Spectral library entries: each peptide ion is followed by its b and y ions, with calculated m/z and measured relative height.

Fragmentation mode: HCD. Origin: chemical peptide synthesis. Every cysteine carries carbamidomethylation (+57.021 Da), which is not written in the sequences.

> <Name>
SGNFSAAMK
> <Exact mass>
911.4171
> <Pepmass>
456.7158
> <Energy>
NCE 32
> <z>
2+
mz|Intensity|ion
145.061|508|b2
147.113|999|y1
254.133|7|y5^2
259.104|222|b3
327.668|62|y6^2
349.190|173|y3
384.689|42|y7^2
406.172|29|b4
420.228|241|y4
507.260|585|y5
564.241|10|b6
654.328|401|y6
768.371|201|y7
825.392|226|y8

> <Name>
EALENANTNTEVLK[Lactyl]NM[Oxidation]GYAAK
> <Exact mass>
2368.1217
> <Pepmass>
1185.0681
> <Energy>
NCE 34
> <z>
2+
mz|Intensity|ion
147.113|293|y1
201.087|729|b2
218.150|388|y2
289.187|529|y3
314.171|327|b3
509.272|287|y5
770.350|999|y7
970.466|704|y8
1083.550|641|y9
1182.619|276|y10

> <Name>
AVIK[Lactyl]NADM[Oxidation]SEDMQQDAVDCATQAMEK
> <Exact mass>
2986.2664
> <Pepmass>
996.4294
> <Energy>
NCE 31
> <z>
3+
mz|Intensity|ion
147.113|709|y1
171.113|542|b2
204.102|13|y3^2
276.155|999|y2
284.197|287|b3
407.196|759|y3
466.231|20|b8^2
478.233|742|y4
484.313|636|b4
598.356|390|b5
606.292|386|y5
631.782|196|b11^2
669.393|809|b6
707.339|671|y6
778.376|382|y7
784.420|240|b7
825.361|60|b14^2
931.455|355|b8
1018.487|374|b9
1147.530|152|b10
1262.557|310|b11
1291.046|310|b23^2
1356.566|31|b24^2
1521.656|67|b13

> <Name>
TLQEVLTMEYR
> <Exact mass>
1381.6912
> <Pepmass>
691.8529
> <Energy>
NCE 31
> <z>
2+
mz|Intensity|ion
175.119|296|y1
215.139|537|b2
338.182|473|y2
343.198|254|b3
406.702|15|y6^2
467.225|145|y3
472.240|251|b4
520.758|7|y8^2
571.309|93|b5
584.787|32|y9^2
598.265|387|y4
641.329|2|y10^2
699.313|924|y5
812.397|999|y6
911.466|707|y7
916.481|13|b8
1040.508|770|y8
1045.523|9|b9
1168.567|583|y9

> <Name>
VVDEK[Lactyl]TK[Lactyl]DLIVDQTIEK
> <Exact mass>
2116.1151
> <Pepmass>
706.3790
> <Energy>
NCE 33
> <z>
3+
mz|Intensity|ion
147.113|246|y1
199.144|164|b2
276.155|151|y2
389.239|77|y3
490.287|73|y4
618.346|157|y5
643.330|106|b5
733.373|429|y6
832.441|999|y7
945.525|270|y8
1059.520|252|b8
1172.604|113|b9

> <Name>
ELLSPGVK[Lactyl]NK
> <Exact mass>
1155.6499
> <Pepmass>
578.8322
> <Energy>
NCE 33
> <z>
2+
mz|Intensity|ion
147.113|135|y1
243.134|431|b2
261.156|76|y2
356.218|71|b3
357.711|435|y6^2
401.227|63|y7^2
443.250|27|b4
461.272|214|y3
514.311|16|y9^2
560.340|61|y4
617.362|165|y5
696.393|42|b7
714.414|999|y6
801.446|498|y7
896.509|29|b8
914.531|201|y8

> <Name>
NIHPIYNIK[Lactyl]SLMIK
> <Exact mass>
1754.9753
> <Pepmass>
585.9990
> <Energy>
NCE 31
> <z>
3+
mz|Intensity|ion
147.113|999|y1
196.122|63|y3^2
228.134|292|b2
260.197|510|y2
365.193|589|b3
391.237|262|y3
426.722|25|b7^2
452.780|51|y7^2
504.321|64|y4
575.330|438|b5
583.322|9|b9^2
591.353|580|y5
626.838|15|b10^2
696.402|39|y11^2
738.393|183|b6
791.470|601|y6
852.436|544|b7
904.554|159|y7
965.520|214|b8
1165.636|16|b9
1181.660|8|y9